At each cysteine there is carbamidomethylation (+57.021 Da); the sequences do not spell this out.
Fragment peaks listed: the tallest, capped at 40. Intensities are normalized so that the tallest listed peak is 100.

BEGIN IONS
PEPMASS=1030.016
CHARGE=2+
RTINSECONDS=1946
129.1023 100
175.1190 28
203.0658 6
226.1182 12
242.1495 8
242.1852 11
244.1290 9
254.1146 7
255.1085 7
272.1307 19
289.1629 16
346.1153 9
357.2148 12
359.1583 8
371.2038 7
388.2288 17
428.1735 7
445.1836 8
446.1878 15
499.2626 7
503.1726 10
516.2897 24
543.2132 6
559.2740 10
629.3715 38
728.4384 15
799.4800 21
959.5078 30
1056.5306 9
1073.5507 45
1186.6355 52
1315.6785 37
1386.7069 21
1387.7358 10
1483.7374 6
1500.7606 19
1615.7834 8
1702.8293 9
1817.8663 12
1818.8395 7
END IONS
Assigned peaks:
y1: 175.1190
y2: 289.1629
y3: 388.2288
y4: 516.2897
y5: 629.3715
y6: 728.4384
y7: 799.4800
y8: 959.5078
y9: 1073.5507
y10: 1186.6355
y11: 1315.6785
y12: 1386.7069
y13: 1500.7606
y14: 1615.7834
y15: 1702.8293
y16: 1817.8663
b2: 242.1852
b3: 357.2148
b5: 559.2740
y2-NH3: 272.1307
y3-NH3: 371.2038
y4-NH3: 499.2626
y9-NH3: 1056.5306
y13-NH3: 1483.7374
int. DS: 203.0658
int. LQ: 242.1495
int. KD: 244.1290
int. NCA: 346.1153
int. NCAV: 445.1836
int. KDSD: 446.1878
First choice: IKDSDNAELNCAVLQVNR (98%)
Molecular formula: C84H143N27O31S
Calculated mass: 2058.0164 Da
Neutral mass: 2058.017 Da
Residues the ladder does not order: I1-K2

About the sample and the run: Conditions of this sample: run type: standard. Spectra were acquired by HCD fragmentation. The sample consists of synthetic peptides.